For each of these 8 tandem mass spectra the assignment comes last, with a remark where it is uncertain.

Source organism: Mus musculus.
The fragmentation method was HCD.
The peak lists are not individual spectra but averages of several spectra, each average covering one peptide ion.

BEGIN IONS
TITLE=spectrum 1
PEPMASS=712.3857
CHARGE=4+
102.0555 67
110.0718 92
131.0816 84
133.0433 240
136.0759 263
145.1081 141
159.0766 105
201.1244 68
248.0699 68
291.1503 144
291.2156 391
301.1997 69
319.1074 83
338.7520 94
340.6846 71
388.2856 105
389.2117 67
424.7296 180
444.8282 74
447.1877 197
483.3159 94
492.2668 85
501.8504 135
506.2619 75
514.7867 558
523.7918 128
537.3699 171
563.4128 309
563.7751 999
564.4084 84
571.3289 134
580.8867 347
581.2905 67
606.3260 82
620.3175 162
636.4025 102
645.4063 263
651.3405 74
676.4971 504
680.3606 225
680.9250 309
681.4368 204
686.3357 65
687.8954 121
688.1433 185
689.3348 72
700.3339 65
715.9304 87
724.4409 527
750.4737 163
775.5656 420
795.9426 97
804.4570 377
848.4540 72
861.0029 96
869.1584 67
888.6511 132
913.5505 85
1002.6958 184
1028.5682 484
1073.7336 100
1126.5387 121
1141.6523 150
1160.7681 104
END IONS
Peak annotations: 102.06 [imm(E)] | 131.08 [internal SA-CO] | 133.04 [imm(C(cam))] | 136.08 [imm(Y)] | 145.11 [tag ion] | 159.08 [internal SA] | 248.07 [internal C(+57.02)S] | 291.15 [b3^2] | 291.22 [y1] | 319.11 [internal C(+57.02)SA] | 338.75 [y3^2] | 340.68 [b4^2] | 388.29 [y4^2] | 389.21 [b5^2] | 424.73 [b6^2] | 444.83 [y5^2] | 447.19 [internal PAYD] | 483.32 [b3-H3PO4] | 501.85 [y6^2] | 506.26 [b7^2] | 514.79 [b8-H3PO4^2] | 537.37 [y7^2] | 563.41 [y2] | 563.78 [b8^2] | 564.41 [y2 M+1] | 571.33 [b9-H3PO4^2] | 580.89 [y8^2] | 581.29 [b3] | 620.32 [b9^2] | 636.40 [y9-H2O^2] | 645.41 [y9^2] | 651.34 [b10-H3PO4^2] | 676.50 [y3] | 680.36 [b4] | 680.93 [y10^2] | 681.44 [y10^2 M+1] | 687.90 [parent-H3PO4^4] | 688.14 [parent-H3PO4^4 M+1] | 700.33 [b10^2] | 715.93 [y11-NH3^2] | 724.44 [y11^2] | 750.47 [b6-H3PO4] | 775.57 [y4] | 795.94 [y12-NH3^2] | 804.46 [y12^2] | 848.45 [b6] | 861.00 [y13^2] | 888.65 [y5] | 1002.70 [y6] | 1028.57 [b8-H3PO4] | 1073.73 [y7] | 1126.54 [b8] | 1141.65 [b9-H3PO4] | 1160.77 [y8]
Assignment: (+144.10)-S(+79.97)LRVPAYDLC(+57.02)SAESANLVLK(+144.10)K(+144.10)
ID confidence: firm, 99%
Other candidates: -

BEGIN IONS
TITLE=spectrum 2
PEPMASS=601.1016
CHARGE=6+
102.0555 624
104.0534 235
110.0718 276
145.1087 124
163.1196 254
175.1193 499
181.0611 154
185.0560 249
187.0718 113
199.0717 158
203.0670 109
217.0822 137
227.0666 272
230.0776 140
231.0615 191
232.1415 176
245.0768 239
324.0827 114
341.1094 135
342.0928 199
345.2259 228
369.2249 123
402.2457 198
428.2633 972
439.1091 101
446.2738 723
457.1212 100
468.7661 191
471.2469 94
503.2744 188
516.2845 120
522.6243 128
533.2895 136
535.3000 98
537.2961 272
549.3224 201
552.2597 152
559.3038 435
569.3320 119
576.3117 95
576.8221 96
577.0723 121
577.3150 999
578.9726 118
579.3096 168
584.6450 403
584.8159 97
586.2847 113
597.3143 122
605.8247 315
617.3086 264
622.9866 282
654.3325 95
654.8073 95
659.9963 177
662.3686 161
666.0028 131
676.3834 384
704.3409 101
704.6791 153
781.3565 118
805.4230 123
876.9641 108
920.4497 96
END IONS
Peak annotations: 102.06 [imm(E)] | 104.05 [imm(M)] | 110.07 [imm(H)] | 145.11 [tag ion] | 175.12 [y1] | 187.07 [internal GE] | 203.07 [internal DD-CO] | 217.08 [internal ED-CO] | 227.07 [internal ED-H2O] | 230.08 [internal DN] | 231.06 [internal DD] | 232.14 [b1] | 245.08 [internal ED] | 345.23 [b2] | 428.26 [b3-H2O] | 446.27 [b3] | 468.77 [y8-H3PO4^2] | 537.30 [y9-H3PO4^2] | 549.32 [a4] | 559.30 [b4-H2O] | 577.32 [b4] | 586.28 [y9^2] | 605.82 [y10-H3PO4^2] | 617.31 [y15^3] | 654.81 [y10^2] | 662.37 [y11-H3PO4^2] | 676.38 [b5] | 805.42 [b6] | 920.45 [b7]
Assignment: (+144.10)-SLTMVEDNEDDDEDGEELLHHHRVS(+79.97)GSRR
ID confidence: tentative, 45%
Other candidates: (+144.10)-SLTMVEDNEDDDEDGEELLHHHRVSGS(+79.97)RR, tentative, 40%

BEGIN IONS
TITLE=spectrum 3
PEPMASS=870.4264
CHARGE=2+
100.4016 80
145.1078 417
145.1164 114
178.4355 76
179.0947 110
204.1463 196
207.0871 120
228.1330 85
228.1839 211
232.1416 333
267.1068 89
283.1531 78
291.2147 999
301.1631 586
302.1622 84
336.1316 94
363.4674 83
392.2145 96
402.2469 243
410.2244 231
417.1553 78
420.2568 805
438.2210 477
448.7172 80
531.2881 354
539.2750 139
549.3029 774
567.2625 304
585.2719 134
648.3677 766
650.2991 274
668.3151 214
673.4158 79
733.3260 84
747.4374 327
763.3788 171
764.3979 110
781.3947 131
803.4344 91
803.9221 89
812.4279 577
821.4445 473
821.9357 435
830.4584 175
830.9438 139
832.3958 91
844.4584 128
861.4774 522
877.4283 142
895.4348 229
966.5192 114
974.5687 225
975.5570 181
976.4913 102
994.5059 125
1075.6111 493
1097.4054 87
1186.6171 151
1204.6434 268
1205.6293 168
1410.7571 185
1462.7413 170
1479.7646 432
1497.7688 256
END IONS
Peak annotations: 145.11 [tag ion] | 204.15 [a1] | 228.13 [internal LN] | 232.14 [b1] | 267.11 [internal HE] | 291.21 [y1] | 301.16 [b2-H3PO4] | 302.16 [b2-H3PO4 M+1] | 402.25 [y2-H2O] | 420.26 [y2] | 438.22 [b3-H3PO4] | 531.29 [y3-H2O] | 549.30 [y3] | 567.26 [b4-H3PO4] | 648.37 [y4] | 668.32 [b5-H3PO4] | 747.44 [y5] | 781.39 [b6-H3PO4] | 821.44 [parent-H3PO4^2] | 821.94 [parent-H3PO4^2 M+1] | 844.46 [y6-NH3] | 861.48 [y6] | 895.43 [b7-H3PO4] | 974.57 [y7] | 975.56 [y7 M+1] | 994.51 [b8-H3PO4] | 1075.61 [y8] | 1204.64 [y9] | 1205.63 [y9 M+1]
Assignment: (+144.10)-SS(+79.97)HETLNVVEEK(+144.10)
ID confidence: good, 95%
Other candidates: -

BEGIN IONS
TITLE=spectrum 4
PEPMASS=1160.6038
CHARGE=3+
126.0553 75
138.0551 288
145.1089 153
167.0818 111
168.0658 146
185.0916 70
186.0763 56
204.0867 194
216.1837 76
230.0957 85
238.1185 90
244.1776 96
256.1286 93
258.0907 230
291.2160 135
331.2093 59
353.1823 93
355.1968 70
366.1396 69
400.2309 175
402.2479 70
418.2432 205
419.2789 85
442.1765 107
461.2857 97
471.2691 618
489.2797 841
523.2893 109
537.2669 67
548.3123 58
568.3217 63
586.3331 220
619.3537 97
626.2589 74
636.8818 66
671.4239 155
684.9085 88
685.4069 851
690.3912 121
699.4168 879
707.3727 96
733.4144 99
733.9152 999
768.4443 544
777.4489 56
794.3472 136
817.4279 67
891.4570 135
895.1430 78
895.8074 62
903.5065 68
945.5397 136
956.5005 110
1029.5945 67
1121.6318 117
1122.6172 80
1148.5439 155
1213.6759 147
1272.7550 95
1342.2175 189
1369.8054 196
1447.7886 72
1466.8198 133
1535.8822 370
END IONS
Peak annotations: 145.11 [tag ion] | 167.08 [internal PS-H2O] | 185.09 [internal PS] | 216.18 [a1] | 230.10 [internal PC(+57.02)-CO] | 238.12 [internal SAP-H2O] | 244.18 [b1] | 256.13 [internal SAP] | 258.09 [internal PC(+57.02)] | 291.22 [y1] | 331.21 [b2] | 353.18 [internal PSPA] | 355.20 [internal PSAV] | 400.23 [b3-H2O] | 402.25 [y2-NH3] | 418.24 [b3] | 419.28 [y2] | 442.18 [internal PC(+57.02)PS] | 461.29 [a4] | 471.27 [b4-H2O] | 489.28 [b4] | 523.29 [internal PAPSAV] | 537.27 [internal PSPSPA] | 548.31 [y3] | 568.32 [b5-H2O] | 586.33 [b5] | 619.35 [y4] | 626.26 [internal PC(+57.02)PSPS] | 636.88 [y9^2] | 671.42 [a6] | 685.41 [y10^2] | 690.39 [y5] | 699.42 [b6] | 768.44 [y12-H3PO4^2] | 817.43 [y12^2] | 903.51 [y7] | 945.54 [y16-H3PO4^2] | 956.50 [b8] | 1029.59 [y18-H3PO4^2] | 1121.63 [y20-H3PO4^2] | 1213.68 [y22-H3PO4^2] | 1272.76 [y9] | 1342.22 [y24-H3PO4^2] | 1369.81 [y10] | 1535.88 [y12-H3PO4]
Assignment: (+144.10)-VSSAPIPC(+57.02)PSPSPAPSAVPS(+79.97)PPK(+144.10)NVAAEQK(+144.10)
ID confidence: firm, 99%
Other candidates: -

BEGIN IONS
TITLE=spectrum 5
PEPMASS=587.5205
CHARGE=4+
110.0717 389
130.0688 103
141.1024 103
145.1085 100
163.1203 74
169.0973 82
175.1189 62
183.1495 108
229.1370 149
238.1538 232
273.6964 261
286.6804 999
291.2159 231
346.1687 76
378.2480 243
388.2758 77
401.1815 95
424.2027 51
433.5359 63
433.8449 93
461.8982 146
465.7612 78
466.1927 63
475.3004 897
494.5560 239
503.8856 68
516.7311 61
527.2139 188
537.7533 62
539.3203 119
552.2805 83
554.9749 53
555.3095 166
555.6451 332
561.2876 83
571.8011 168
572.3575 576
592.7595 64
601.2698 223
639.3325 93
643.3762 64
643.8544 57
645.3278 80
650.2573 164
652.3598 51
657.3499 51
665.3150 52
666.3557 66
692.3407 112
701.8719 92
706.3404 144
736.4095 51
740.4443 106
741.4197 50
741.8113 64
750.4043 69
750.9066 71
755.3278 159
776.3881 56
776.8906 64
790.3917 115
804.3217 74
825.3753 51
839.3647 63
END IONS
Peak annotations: 110.07 [imm(H)] | 141.10 [internal PA-CO] | 145.11 [tag ion] | 169.10 [internal PA] | 229.14 [b3-H3PO4^2] | 238.15 [y3^2] | 286.68 [y4^2] | 291.22 [y1] | 378.25 [y2] | 475.30 [y3] | 572.36 [y4] | 650.26 [b9-H3PO4^2] | 740.44 [y6] | 755.33 [b11-H3PO4^2] | 804.32 [b11^2]
Assignment: (+144.10)-SRS(+79.97)QSRS(+79.97)HS(+79.97)PLPAPPSK(+144.10)
ID confidence: speculative, 25%
Other candidates: (+144.10)-S(+79.97)RSQSRS(+79.97)HS(+79.97)PLPAPPSK(+144.10), speculative, 20%; (+144.10)-SRS(+79.97)QS(+79.97)RSHS(+79.97)PLPAPPSK(+144.10), speculative, 15%; (+144.10)-S(+79.97)RSQS(+79.97)RSHS(+79.97)PLPAPPSK(+144.10), speculative, 15%

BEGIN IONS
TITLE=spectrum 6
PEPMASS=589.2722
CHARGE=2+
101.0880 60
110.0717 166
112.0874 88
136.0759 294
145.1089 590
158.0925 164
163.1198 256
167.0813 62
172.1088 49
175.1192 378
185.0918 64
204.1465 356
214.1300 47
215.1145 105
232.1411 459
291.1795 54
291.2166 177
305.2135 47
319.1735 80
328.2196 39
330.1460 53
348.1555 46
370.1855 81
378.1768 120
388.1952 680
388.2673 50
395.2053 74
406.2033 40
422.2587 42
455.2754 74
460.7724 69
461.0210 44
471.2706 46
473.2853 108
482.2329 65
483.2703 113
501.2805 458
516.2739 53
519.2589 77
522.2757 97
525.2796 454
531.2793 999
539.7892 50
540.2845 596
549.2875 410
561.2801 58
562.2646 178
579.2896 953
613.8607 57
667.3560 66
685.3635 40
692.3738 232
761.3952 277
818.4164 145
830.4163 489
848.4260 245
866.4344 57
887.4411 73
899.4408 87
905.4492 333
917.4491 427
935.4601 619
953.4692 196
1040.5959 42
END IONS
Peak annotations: 112.09 [imm(R-NH3)] | 136.08 [imm(Y)] | 145.11 [tag ion] | 158.09 [y1-NH3] | 167.08 [internal PS-H2O] | 175.12 [y1] | 185.09 [internal PS] | 204.15 [a1] | 214.13 [y2-H2O] | 215.11 [y2-NH3] | 232.14 [b1] | 291.18 [a2] | 319.17 [b2] | 330.15 [internal PSY-H2O] | 348.16 [internal PSY] | 378.18 [y3-NH3] | 388.20 [b3-H3PO4] | 395.21 [y3] | 482.23 [y4] | 501.28 [b4-H3PO4] | 540.28 [parent-H3PO4^2] | 561.28 [y5-H2O] | 562.26 [y5-NH3] | 579.29 [y5] | 685.36 [b6-H3PO4] | 692.37 [y6] | 761.40 [y7-H3PO4] | 848.43 [b7-H3PO4] | 905.45 [b8-H3PO4]
Assignment: (+144.10)-SSS(+79.97)LPSYGR
ID confidence: good, 95%
Other candidates: -

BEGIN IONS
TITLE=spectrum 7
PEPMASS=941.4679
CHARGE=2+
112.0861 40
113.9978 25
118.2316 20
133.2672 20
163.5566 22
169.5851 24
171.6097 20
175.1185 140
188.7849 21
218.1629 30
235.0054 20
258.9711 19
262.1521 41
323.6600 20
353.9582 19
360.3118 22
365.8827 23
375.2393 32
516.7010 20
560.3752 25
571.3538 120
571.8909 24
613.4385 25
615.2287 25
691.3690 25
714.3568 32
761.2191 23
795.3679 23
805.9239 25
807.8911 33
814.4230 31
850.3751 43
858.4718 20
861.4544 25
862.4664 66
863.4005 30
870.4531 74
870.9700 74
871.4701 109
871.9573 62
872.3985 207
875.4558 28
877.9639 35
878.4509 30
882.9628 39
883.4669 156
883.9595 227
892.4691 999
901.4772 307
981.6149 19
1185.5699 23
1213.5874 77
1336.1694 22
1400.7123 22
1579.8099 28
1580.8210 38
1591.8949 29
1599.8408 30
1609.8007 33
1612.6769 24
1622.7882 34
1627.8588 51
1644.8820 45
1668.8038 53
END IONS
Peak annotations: 112.09 [imm(R-NH3)] | 175.12 [y1] | 262.15 [y2] | 870.45 [y7] | 892.47 [parent-H3PO4^2] | 1609.80 [b12-H3PO4] | 1622.79 [y12-H2O]
Assignment: (+144.10)-PM(+15.99)S(+79.97)LK(+144.10)AWLDGHSR
ID confidence: good, 90%
Other candidates: -

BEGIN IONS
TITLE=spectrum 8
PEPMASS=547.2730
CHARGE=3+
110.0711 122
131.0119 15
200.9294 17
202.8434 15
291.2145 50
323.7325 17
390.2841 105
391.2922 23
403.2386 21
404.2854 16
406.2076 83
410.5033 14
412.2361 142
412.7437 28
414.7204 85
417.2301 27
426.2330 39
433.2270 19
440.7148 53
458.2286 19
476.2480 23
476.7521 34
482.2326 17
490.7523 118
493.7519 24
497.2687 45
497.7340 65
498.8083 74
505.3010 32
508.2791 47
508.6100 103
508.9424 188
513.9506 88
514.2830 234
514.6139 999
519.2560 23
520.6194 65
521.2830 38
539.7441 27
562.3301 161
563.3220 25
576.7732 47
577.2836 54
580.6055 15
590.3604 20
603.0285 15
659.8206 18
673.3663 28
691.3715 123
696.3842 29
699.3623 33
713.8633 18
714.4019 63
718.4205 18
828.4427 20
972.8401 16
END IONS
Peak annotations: 110.07 [imm(H)] | 291.21 [y1] | 390.28 [y2] | 391.29 [y2 M+1] | 406.21 [y6-NH3^2] | 414.72 [y6^2] | 426.23 [b7-H3PO4^2] | 458.23 [y7^2] | 490.75 [b8-H3PO4^2] | 493.75 [y8^2] | 505.30 [y3] | 514.61 [parent-H3PO4^3] | 519.26 [b9-H3PO4^2] | 539.74 [b8^2] | 562.33 [y4] | 576.77 [b10-H3PO4^2] | 577.28 [b10-H3PO4^2 M+1] | 673.37 [y5-H2O] | 691.37 [y5] | 714.40 [b6-H3PO4] | 828.44 [y6]
Assignment: (+144.10)-RS(+79.97)VSASHEGDVK(+144.10)
ID confidence: tentative, 45%
Other candidates: (+144.10)-RSVS(+79.97)ASHEGDVK(+144.10), tentative, 40%; (+144.10)-RSVSAS(+79.97)HEGDVK(+144.10), speculative, 15%